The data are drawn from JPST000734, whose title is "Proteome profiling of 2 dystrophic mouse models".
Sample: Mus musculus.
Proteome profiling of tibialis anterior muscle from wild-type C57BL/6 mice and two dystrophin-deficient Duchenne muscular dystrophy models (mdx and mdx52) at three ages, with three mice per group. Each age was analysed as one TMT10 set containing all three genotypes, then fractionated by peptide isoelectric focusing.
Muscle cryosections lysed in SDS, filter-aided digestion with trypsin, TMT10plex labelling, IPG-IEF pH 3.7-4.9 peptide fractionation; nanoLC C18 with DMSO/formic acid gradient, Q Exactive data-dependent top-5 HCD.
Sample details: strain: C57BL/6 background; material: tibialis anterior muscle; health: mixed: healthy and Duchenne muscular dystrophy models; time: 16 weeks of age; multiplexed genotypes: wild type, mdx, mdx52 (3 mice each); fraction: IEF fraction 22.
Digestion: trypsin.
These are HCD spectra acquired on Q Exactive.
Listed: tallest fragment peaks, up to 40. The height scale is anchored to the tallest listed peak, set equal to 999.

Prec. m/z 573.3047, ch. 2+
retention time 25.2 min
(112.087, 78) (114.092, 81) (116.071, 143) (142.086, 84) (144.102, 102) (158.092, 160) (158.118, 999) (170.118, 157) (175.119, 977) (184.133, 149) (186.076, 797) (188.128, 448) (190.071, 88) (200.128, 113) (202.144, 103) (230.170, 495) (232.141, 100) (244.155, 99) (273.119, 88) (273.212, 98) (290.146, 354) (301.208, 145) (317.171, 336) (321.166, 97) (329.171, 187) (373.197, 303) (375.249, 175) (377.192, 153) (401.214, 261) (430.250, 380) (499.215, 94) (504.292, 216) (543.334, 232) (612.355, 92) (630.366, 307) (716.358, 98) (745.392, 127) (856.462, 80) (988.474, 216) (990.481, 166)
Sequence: (+229.16)-AELSPEDR
Confidence: 99%
Modifications: a TMT 6/10/11-plex tag on the N-terminus
Precursor mass error: +1.9 ppm
Matched intensity: 39%
Bond coverage: 6 of 7
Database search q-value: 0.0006
Species: Mus musculus
Precursor neutral mass: 1144.595 Da
Explained peaks: y1 175.119, y2 290.146, y6 716.358, b1 301.208, b2 430.250, b3 543.334, b4 630.366, b6 856.462, y1-NH3 158.092, y2-NH3 273.119, y4-NH3 499.215, b4-H2O 612.355, a1 273.212, immonium R-NH3 112.087, intact tag 230.170